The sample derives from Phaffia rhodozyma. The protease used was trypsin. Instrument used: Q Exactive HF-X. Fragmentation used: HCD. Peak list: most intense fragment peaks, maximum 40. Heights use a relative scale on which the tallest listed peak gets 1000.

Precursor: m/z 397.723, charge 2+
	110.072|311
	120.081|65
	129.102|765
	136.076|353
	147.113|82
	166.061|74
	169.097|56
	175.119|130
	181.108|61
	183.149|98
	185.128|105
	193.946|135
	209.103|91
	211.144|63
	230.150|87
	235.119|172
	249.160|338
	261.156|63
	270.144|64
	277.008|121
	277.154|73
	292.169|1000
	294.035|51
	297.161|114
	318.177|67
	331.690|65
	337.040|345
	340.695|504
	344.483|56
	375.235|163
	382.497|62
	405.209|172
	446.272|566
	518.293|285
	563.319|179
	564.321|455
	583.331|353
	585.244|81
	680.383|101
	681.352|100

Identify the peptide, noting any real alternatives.
LYLSGNK - 0.99

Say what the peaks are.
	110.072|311 [n/a]
	120.081|65 [n/a]
	129.102|765 [y1-18]
	136.076|353 [immonium Y]
	147.113|82 [y1]
	166.061|74 [n/a]
	169.097|56 [n/a]
	175.119|130 [n/a]
	181.108|61 [n/a]
	183.149|98 [n/a]
	185.128|105 [n/a]
	193.946|135 [n/a]
	209.103|91 [n/a]
	211.144|63 [n/a]
	230.150|87 [n/a]
	235.119|172 [n/a]
	249.160|338 [a2]
	261.156|63 [y2]
	270.144|64 [n/a]
	277.008|121 [n/a]
	277.154|73 [b2]
	292.169|1000 [n/a]
	294.035|51 [n/a]
	297.161|114 [n/a]
	318.177|67 [y3]
	331.690|65 [n/a]
	337.040|345 [n/a]
	340.695|504 [n/a]
	344.483|56 [n/a]
	375.235|163 [n/a]
	382.497|62 [n/a]
	405.209|172 [y4]
	446.272|566 [n/a]
	518.293|285 [y5]
	563.319|179 [n/a]
	564.321|455 [n/a]
	583.331|353 [n/a]
	585.244|81 [n/a]
	680.383|101 [n/a]
	681.352|100 [y6]

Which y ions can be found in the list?
y1, y2, y3, y4, y5 and y6.

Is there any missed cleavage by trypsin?
No, none.

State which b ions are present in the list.
b2.